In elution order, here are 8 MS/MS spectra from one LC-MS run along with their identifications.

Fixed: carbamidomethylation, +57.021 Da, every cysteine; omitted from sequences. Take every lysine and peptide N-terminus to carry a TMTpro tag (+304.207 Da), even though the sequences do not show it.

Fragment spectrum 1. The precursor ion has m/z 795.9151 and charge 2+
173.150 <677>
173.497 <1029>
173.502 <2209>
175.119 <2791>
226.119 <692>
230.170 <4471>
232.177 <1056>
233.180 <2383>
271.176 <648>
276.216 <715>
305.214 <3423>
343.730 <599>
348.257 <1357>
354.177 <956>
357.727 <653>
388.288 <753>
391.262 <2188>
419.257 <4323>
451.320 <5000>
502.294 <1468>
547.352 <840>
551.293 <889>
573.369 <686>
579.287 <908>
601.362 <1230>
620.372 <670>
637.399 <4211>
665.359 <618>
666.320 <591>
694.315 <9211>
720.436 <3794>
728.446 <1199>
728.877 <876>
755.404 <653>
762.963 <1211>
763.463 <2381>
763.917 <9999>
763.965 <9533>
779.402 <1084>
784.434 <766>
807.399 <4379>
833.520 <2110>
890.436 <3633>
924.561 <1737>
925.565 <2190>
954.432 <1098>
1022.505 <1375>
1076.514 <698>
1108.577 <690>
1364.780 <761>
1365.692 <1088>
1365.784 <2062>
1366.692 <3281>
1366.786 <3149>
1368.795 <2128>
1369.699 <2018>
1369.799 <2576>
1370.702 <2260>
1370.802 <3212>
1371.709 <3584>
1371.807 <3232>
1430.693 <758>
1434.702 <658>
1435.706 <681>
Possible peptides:
1. NCDLM[+15.9949]WK (99%)
Precursor mass error: -2.2 ppm; Matched intensity: 43%; Protein match: Dihydropteridine reductase (Qdpr, P11348); Residues: 100-106; Measured neutral mass: 1589.816 Da
Assignments:
y1 451.320
y2 637.399
y3 784.434
b1 419.257
b2 579.287
b3 694.315
b4 807.399
b5 954.432
y2-NH3 620.372
y3-CH4SO 720.436
y4-CH4SO 833.520
y6-CH4SO 1108.577
b5-CH4SO 890.436
b6-CH4SO 1076.514
a1 391.262
a2 551.293
a3 666.320
a4 779.402
parent-CH4SO++ 763.917
intact tag 305.214

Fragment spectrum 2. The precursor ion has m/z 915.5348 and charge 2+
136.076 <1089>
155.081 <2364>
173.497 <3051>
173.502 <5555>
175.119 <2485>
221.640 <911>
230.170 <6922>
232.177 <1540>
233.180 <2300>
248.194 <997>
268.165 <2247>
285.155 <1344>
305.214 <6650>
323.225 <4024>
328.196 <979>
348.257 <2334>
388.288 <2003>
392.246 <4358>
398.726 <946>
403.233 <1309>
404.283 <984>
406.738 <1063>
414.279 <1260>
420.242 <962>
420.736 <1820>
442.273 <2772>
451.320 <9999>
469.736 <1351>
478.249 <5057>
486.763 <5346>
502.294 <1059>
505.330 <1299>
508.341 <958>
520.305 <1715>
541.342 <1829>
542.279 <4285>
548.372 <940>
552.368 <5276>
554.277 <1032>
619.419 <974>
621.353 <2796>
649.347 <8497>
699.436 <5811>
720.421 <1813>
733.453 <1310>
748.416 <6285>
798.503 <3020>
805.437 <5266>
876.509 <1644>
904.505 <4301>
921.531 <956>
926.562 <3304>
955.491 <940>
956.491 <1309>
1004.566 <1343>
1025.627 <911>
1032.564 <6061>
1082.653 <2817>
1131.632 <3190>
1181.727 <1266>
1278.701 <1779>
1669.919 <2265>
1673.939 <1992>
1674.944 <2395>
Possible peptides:
1. SQEVGVQVFTK (99%)
Precursor mass error: +0.4 ppm; Matched intensity: 52%; Protein match: Transforming growth factor, beta receptor associated protein 1 (Tgfbrap1, A0A0G2JV19); Residues: 615-625; Measured neutral mass: 1829.055 Da
Assignments:
y1 451.320
y2 552.368
y3 699.436
y4 798.503
y5 926.562
y6 1025.627
y7 1082.653
y8 1181.727
b1 392.246
b2 520.305
b3 649.347
b4 748.416
b5 805.437
b6 904.505
b7 1032.564
b8 1131.632
b9 1278.701
b2-H2O 502.294
a3 621.353
a4 720.421
a6 876.509
a7 1004.566
internal GVQ 285.155
intact tag 305.214

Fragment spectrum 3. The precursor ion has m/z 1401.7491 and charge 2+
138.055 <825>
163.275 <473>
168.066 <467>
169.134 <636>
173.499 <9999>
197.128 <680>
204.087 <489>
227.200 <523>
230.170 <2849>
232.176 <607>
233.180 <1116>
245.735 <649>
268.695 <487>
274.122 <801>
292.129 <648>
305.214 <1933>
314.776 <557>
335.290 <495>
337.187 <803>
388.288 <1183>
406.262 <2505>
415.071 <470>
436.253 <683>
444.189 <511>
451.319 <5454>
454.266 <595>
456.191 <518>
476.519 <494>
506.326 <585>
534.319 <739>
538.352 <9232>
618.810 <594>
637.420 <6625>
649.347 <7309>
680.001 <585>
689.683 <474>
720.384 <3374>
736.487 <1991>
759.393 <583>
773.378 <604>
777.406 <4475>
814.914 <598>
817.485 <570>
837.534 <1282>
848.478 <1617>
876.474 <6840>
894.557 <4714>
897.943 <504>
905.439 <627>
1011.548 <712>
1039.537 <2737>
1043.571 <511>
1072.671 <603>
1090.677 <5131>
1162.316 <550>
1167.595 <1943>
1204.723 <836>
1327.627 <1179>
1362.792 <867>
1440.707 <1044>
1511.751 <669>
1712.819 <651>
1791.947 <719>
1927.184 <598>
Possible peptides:
1. TQDAGVYQCLASNPVGTVVSK (99%)
Precursor mass error: -1.5 ppm; Matched intensity: 72%; Protein match: Contactin-2 (Cntn2, P22063); Residues: 105-125; Measured neutral mass: 2801.484 Da
Assignments:
y1 451.319
y2 538.352
y3 637.420
y4 736.487
y5 837.534
y6 894.557
y8 1090.677
y9 1204.723
y11 1362.792
b1 406.262
b2 534.319
b3 649.347
b4 720.384
b5 777.406
b6 876.474
b7 1039.537
b8 1167.595
b9 1327.627
b10 1440.707
b11 1511.751
b13 1712.819
y8-H2O 1072.671
b5-H2O 759.393
a2 506.326
a6 848.478
a7 1011.548
internal PV-CO 169.134
internal PV 197.128
internal CL 274.122
internal YQ 292.129
internal PVGTV 454.266
intact tag 305.214

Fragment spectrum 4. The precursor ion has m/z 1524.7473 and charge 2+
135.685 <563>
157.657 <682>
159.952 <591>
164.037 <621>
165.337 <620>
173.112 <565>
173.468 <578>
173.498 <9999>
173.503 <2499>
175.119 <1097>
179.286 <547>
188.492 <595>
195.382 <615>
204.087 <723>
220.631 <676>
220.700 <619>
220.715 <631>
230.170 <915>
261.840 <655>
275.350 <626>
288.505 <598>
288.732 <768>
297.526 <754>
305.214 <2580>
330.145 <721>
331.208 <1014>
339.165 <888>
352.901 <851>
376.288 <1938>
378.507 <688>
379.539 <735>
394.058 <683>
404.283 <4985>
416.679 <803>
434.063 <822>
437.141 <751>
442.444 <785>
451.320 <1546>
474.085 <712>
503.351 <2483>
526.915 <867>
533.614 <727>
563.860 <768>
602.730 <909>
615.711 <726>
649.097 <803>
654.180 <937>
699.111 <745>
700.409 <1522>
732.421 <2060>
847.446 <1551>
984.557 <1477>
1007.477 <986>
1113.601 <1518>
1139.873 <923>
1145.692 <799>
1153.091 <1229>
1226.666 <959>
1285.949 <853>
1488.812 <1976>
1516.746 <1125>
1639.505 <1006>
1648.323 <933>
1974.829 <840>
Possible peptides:
1. VVNDDCTHEADVYIENGIIQQVGR (99%)
Precursor mass error: -4.7 ppm; Matched intensity: 33%; Protein match: Dihydropyrimidinase-related protein 5 (Dpysl5, Q9JHU0); Residues: 17-40; Measured neutral mass: 3047.480 Da
Assignments:
y1 175.119
y3 331.208
y6 700.409
y9 984.557
y10 1113.601
y13 1488.812
b1 404.283
b2 503.351
b4 732.421
b5 847.446
b6 1007.477
a1 376.288
intact tag 305.214

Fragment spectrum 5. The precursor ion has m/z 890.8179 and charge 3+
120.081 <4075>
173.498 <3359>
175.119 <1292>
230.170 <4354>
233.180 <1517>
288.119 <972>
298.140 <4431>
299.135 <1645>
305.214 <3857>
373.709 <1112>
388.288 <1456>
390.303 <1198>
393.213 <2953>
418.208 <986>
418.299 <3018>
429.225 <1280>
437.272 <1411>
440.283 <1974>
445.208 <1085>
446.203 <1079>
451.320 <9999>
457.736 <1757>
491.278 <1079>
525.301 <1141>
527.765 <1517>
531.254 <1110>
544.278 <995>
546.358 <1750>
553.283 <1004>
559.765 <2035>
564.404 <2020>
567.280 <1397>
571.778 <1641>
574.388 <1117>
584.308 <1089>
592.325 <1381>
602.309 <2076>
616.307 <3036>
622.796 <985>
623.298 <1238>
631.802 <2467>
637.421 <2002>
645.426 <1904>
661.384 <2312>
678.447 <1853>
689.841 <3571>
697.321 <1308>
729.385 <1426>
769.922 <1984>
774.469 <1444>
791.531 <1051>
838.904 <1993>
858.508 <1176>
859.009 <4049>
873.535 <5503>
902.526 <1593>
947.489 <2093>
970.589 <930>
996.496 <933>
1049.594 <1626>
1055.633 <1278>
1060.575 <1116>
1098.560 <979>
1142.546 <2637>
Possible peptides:
1. LQVEQFLAEHGGEYQSVK (90%)
Precursor mass error: +0.3 ppm; Matched intensity: 27%; Protein match: Procollagen-lysine,2-oxoglutarate 5-dioxygenase 1 (Plod1, Q63321); Residues: 332-349; Measured neutral mass: 2669.432 Da
Assignments:
y1 451.320
y3 637.421
b1 418.299
b2 546.358
b3 645.426
b4 774.469
b5 902.526
b6 1049.594
b11-H2O++ 769.922
a1 390.303
immonium F 120.081
intact tag 305.214

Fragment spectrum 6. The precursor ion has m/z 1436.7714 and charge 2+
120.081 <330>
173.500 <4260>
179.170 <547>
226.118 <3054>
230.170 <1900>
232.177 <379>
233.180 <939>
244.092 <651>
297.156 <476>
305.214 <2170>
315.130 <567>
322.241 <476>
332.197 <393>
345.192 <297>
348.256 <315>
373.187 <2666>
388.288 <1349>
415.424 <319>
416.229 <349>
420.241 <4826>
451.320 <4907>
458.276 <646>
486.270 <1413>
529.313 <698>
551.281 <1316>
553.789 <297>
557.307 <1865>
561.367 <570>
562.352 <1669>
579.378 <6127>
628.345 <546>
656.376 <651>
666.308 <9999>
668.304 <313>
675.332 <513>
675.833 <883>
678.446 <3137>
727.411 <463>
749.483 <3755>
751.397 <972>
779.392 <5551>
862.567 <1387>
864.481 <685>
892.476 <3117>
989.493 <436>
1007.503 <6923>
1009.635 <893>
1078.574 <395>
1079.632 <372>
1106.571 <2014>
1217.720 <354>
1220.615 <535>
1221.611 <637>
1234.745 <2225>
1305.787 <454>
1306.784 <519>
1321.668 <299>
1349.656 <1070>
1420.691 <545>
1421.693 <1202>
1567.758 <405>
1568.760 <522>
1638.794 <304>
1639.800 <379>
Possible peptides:
1. DMDLIDVNEAFAPQFLAVQK (99%)
Precursor mass error: -1.9 ppm; Matched intensity: 83%; Protein match: 3-ketoacyl-CoA thiolase, mitochondrial (Acaa2, P13437); Residues: 313-332; Measured neutral mass: 2871.528 Da
Assignments:
y1 451.320
y2 579.378
y3 678.446
y4 749.483
y5 862.567
y6 1009.635
y8 1234.745
y9 1305.787
b1 420.241
b2 551.281
b3 666.308
b4 779.392
b5 892.476
b6 1007.503
b7 1106.571
b8 1220.615
b9 1349.656
b10 1420.691
b11 1567.758
b12 1638.794
y2-H2O 561.367
y2-NH3 562.352
y8-NH3 1217.720
b6-H2O 989.493
a4 751.397
a5 864.481
a7 1078.574
a9 1321.668
internal PQ 226.118
internal NE 244.092
internal APQ 297.156
internal NEA 315.130
internal FLA 332.197
internal PQF 373.187
internal PQFL 486.270
internal PQFLA 557.307
internal PQFLAV 656.376
immonium F 120.081
intact tag 305.214
b8 iso1 1221.611
y9 iso1 1306.784
b11 iso1 1568.760
b12 iso1 1639.800

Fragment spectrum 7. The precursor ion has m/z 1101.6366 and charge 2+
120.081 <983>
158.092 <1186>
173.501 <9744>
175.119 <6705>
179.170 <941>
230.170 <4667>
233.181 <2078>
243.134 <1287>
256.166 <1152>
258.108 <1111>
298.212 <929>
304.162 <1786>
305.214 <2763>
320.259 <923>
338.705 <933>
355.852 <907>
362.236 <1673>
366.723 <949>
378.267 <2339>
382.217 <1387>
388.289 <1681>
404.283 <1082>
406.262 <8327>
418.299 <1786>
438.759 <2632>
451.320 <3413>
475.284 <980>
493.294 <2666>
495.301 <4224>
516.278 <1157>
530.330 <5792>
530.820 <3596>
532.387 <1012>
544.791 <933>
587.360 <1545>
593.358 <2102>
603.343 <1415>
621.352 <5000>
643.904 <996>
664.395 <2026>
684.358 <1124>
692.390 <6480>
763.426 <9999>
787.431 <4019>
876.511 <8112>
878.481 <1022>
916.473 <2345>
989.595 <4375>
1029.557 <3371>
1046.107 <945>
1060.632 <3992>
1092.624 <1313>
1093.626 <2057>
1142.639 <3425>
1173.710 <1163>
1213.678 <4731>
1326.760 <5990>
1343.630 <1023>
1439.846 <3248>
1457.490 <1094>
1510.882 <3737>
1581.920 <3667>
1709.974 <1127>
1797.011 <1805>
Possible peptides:
1. TSQAALLALLEQELIER (99%)
Precursor mass error: -0.2 ppm; Matched intensity: 68%; Protein match: Serine/threonine-protein phosphatase 4 regulatory subunit 1 (Ppp4r1, Q8VI02); Residues: 150-166; Measured neutral mass: 2201.259 Da
Assignments:
y1 175.119
y2 304.162
y4 530.330
y6 787.431
y7 916.473
y8 1029.557
y9 1142.639
y10 1213.678
y11 1326.760
y12 1439.846
y13 1510.882
y14 1581.920
y15 1709.974
y16 1797.011
b1 406.262
b2 493.294
b3 621.352
b4 692.390
b5 763.426
b6 876.511
b7 989.595
b8 1060.632
b9 1173.710
y1-NH3 158.092
b2-H2O 475.284
b3-H2O 603.343
a1 378.267
a3 593.358
a4 664.395
parent-H2O++ 1092.624
internal LE 243.134
internal AAL 256.166
internal EQ 258.108
internal ALL 298.212
intact tag 305.214

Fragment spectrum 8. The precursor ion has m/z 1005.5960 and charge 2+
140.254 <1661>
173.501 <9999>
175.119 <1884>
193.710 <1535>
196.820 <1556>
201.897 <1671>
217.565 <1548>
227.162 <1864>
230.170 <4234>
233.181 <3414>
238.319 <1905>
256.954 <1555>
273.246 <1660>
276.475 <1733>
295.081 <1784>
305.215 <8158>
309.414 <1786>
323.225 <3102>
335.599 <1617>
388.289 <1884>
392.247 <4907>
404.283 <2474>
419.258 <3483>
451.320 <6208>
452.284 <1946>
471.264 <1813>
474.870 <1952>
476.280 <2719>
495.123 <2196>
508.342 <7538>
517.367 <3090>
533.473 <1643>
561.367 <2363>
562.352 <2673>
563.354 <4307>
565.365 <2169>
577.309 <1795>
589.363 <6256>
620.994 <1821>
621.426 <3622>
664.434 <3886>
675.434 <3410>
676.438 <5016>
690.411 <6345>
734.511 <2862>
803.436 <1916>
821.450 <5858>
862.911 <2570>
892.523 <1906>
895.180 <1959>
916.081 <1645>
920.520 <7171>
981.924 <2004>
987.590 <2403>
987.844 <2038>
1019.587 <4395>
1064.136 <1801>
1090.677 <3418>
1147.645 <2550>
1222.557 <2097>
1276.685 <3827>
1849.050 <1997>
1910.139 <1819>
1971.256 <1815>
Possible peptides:
1. NGLTMVVQELLGK (99%)
Precursor mass error: -3.3 ppm; Matched intensity: 41%; Measured neutral mass: 2009.177 Da
Assignments:
y1 451.320
y2 508.342
y3 621.426
y4 734.511
y7 1090.677
b1 419.258
b2 476.280
b3 589.363
b4 690.411
b5 821.450
b6 920.520
b7 1019.587
b8 1147.645
b9 1276.685
b5-H2O 803.436
a3 561.367
a6 892.523
intact tag 305.215

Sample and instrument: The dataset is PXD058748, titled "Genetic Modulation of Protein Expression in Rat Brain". Organism: Rattus norvegicus. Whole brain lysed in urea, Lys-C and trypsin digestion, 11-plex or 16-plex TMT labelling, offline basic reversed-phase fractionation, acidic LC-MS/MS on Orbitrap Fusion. Recorded for this sample: material: whole brain. Digest: trypsin. Instrument: Orbitrap Fusion (fragmentation by HCD).